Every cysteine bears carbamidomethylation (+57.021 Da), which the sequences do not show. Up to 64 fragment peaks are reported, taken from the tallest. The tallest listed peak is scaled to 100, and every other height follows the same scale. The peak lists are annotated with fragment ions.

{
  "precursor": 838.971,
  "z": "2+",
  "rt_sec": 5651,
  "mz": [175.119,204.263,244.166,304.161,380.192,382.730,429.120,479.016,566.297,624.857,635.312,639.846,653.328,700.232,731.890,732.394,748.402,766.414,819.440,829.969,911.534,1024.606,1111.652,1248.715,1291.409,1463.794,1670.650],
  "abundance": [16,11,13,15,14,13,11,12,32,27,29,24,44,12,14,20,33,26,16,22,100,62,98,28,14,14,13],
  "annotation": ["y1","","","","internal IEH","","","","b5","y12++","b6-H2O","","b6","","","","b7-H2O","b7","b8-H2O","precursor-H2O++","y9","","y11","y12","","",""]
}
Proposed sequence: SVIEHSIAPPSVIATR (confidence 90%)
Modifications: none | Molecular formula: C74H125N21O23 | Monoisotopic mass: 1675.9257 Da | Share of listed intensity explained: 66% | Bond coverage: 5 of 15 | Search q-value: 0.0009 | Taxon: Aquifex aeolicus

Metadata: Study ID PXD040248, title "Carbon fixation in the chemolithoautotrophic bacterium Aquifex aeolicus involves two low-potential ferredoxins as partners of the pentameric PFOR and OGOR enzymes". Sample source (organism): Aquifex aeolicus. Sample conditions: strain: VF5; material: cells; medium: SME mineral medium with thiosulfate under H2/CO2; time: late exponential phase; extract: total protein extract (5% SDS), S-Trap digestion. The digest was prepared with trypsin. Fragmentation: HCD; instrument: Q Exactive.